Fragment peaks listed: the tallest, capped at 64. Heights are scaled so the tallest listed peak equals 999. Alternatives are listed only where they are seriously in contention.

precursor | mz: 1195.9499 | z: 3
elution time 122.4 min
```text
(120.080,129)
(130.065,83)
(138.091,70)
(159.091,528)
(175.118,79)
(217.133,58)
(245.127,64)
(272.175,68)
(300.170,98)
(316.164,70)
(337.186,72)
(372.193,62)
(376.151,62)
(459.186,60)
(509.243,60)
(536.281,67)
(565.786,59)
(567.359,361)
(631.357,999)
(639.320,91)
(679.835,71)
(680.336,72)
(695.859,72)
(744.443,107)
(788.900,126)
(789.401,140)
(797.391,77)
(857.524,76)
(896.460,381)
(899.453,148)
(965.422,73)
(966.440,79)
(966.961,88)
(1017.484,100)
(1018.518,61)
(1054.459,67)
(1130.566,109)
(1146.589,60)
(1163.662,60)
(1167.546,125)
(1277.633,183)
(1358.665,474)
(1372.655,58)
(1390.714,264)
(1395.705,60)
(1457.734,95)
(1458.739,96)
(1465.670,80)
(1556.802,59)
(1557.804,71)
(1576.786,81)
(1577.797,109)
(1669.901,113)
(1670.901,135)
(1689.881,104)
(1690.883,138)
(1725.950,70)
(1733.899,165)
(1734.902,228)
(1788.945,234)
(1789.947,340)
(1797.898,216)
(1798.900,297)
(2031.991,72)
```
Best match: IFTVHGTNM(ox)LFLWLVPFASGM(diox)GNYLIPIMVR [unlikely]; alternatively IFTVHGTNM(ox)LFLWLVPFASGMGNYLIPIM(diox)VR [unlikely]
Neutral mass: 3584.828 Da
Marked peaks (top candidate):
120.080 imm. F
159.091 imm. W
175.118 y1
316.164 internal PFA
509.243 b9++
565.786 b10++
639.320 b11++
695.859 b12++
788.900 b13++
789.401 b13++ 13C
899.453 y16++
1017.484 b9
1130.566 b10
1146.589 y20-NH3++
1277.633 b11
1390.714 b12
1395.705 y12
1457.734 y25-NH3++
1576.786 b13
1577.797 b13 13C
1689.881 b14
1690.883 b14 13C
1788.945 b15
1789.947 b15 13C
1797.898 y16
1798.900 y16 13C

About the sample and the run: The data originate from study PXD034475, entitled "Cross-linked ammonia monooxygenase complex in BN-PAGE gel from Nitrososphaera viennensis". Organism(s): Nitrososphaera viennensis EN76. The study investigates the subunit composition and structure of the archaeal ammonia monooxygenase (AMO) complex. This dataset holds the in-gel DSSO cross-linking of the AMO band cut from a blue-native PAGE gel of Nitrososphaera viennensis membrane extracts, one sample measured with and without FAIMS at several compensation voltages. Experimental condition: strain: EN76; material: membrane protein complex (ammonia monooxygenase band); treatment: DSSO cross-linking; medium: freshwater medium with ammonium chloride and pyruvate, continuous culture; extract: DDM membrane extract, BN-PAGE band 7. The protein sample was treated with trypsin for digestion. Instrument = Q Exactive HF; fragmentation = HCD.